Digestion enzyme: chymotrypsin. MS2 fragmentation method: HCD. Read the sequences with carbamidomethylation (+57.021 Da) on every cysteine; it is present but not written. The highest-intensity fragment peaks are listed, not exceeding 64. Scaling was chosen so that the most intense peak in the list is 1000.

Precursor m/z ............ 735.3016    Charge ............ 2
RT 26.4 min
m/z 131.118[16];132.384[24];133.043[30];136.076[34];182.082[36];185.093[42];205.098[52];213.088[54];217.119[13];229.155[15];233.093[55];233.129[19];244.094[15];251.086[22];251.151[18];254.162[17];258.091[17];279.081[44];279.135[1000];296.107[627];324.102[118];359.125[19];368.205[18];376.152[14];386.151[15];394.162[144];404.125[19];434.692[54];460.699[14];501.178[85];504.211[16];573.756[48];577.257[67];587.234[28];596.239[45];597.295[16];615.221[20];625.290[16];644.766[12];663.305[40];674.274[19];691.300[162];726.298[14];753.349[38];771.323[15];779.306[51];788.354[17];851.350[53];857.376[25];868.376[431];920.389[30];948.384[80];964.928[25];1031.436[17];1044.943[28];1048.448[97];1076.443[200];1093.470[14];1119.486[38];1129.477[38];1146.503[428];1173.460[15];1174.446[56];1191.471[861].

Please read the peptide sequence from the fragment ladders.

Precursor record: m/z 735.3016 | charge 2+ | neutral mass 1468.589 Da.

y series read C-terminus first; origin at water plus a proton (19.018):
y1 182.082: +163.064 = Y
y2 279.135: +97.053 = P
y3 394.162: +115.027 = D
y(n) 779.306: +385.144 = an unread stretch
y(n) 1146.503: +367.197 = an unread stretch
Gap between the last y ion and the whole peptide (MH+): 323.09 = a gap, perhaps C(+57.02) + Y

b fragments, read from the N-terminus, starting with one proton (1.007):
b2 324.102: +323.095 = a gap, perhaps C(+57.02) + Y
b4 577.257: +253.155 = a gap, perhaps P + R
b5 691.300: +114.043 = N
b6 788.354: +97.054 = P
b7 948.384: +160.030 = C(+57.02)
b8 1076.443: +128.059 = Q
b9 1191.471: +115.028 = D
Difference between MH+ less water and the last b ion: 260.11 = a gap, perhaps L/I + M(+15.99), or P + Y

Partial sequence: (323.095 Da)(253.155 Da)NPCQDPY.

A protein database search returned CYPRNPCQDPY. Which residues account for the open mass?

323.095 = C(+57.02)Y (calculated 323.094)
253.155 = PR (calculated 253.154)
Whole peptide: calculated 1468.586 Da, measured 1468.589.

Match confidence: very high
Labelled peaks:
182.082: y1
279.135: y2
394.162: y3
779.306: y6
1146.503: y9
573.756: y9(2+)
324.102: b2
577.257: b4
691.300: b5
788.354: b6
948.384: b7
1076.443: b8
1191.471: b9
596.239: b9(2+)
644.766: b10(2+)
376.152: y3-H2O
504.211: y4-H2O
1031.436: y8-H2O
1129.477: y9-NH3
674.274: b5-NH3
771.323: b6-NH3
1173.460: b9-H2O
1174.446: b9-NH3
587.234: b9-H2O(2+)
133.043: a1
296.107: a2
663.305: a5
920.389: a7
1048.448: a8
726.298: prec-H2O(2+)
185.093: internal DP-CO
213.088: internal DP
244.094: internal QD
254.162: internal PR
258.091: internal PC
368.205: internal PRN
386.151: internal PCQ
404.125: internal CQD
501.178: internal PCQD
625.290: internal PRNPC
753.349: internal PRNPCQ
136.076: imm(Y)